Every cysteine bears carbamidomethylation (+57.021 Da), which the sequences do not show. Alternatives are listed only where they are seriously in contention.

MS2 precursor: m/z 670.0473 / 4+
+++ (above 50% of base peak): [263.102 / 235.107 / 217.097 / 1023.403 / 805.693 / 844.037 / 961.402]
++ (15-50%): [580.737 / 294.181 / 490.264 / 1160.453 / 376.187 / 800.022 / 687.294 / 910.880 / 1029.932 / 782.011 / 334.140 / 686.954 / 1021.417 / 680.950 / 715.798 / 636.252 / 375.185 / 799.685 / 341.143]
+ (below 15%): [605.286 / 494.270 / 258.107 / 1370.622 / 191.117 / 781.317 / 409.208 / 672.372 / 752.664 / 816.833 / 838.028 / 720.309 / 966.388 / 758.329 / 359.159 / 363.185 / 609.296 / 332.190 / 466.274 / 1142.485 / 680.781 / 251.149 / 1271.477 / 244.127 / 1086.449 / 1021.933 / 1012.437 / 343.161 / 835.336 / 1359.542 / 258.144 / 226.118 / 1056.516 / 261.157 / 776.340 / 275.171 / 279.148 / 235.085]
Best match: FDAATLHTSTAMAAQHGMDDDGTGQK
Reliability: 0.99
Modifications: none; Theoretical neutral mass: 2676.1544 Da; Precursor mass error: +2.1 ppm; Protein's organism: Homo sapiens; Observed mass: 2676.160 Da
Interpreted peaks:
AAT-H2O internal: 226.118
a2: 235.107
AAT internal: 244.127
LH internal: 251.149
DAA internal: 258.107
y2-NH3: 258.144
b2: 263.102
y2: 275.171
y3: 332.190
b3: 334.140
y5: 490.264
y11^2+: 580.737
y6: 605.286
y12-NH3^2+: 636.252
y20^3+: 686.954
y20^3+ M+1: 687.294
y14^2+: 715.798
y7: 720.309
y22^3+: 758.329
y15^2+: 781.317
y23^3+: 782.011
y24^3+: 805.693
y16^2+: 816.833
y8: 835.336
y25^3+: 844.037
y18^2+: 910.880
y19^2+: 961.402
y9: 966.388
y20-NH3^2+: 1021.417
y10: 1023.403
y20^2+: 1029.932
y11: 1160.453
y12-NH3: 1271.477
y13: 1359.542

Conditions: Origin (species): Homo sapiens. Sample details: material: peripheral blood mononuclear cell nuclear extract; treatment: none (nuclear proteome); extract: nuclear extract, FASP digest; method: label-free, SAX fractionation; fraction: SAX pH 5. Fragmentation was done with HCD.